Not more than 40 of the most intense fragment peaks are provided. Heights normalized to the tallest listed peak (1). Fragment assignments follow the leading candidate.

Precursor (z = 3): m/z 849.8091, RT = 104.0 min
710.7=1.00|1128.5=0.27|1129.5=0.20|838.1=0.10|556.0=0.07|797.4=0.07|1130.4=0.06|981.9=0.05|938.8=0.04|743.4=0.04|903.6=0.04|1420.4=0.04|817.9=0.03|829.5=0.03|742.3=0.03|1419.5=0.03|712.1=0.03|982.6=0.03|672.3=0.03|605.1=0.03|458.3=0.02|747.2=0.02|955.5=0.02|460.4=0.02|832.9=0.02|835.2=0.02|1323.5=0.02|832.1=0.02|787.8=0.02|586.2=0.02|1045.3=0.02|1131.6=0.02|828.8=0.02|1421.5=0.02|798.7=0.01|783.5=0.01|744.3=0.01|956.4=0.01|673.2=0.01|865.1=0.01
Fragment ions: 710.7 is y11 2+ or b13 2+, 1128.5 is y8 or b10, 797.4 is y5-H2O, 903.6 is y15 2+, 742.3 is b6
Top hit: (+229.16)-GASPVTPSTTPPPPTDPQLTK(+229.16) (0.60)
Neutral mass: 2546.405 Da

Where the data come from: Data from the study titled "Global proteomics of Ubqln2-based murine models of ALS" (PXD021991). The study covers Homo sapiens and Mus musculus. Sample details: material: hippocampus; tmt channels: Ubqln2 knockout and wild type littermates mixed; method: TMT10-plex SPS-MS3, Orbitrap Fusion; fraction: 3. The proteins had been digested by trypsin. The data were collected using CID fragmentation. Expect fragment mass errors of up to 0.5 m/z.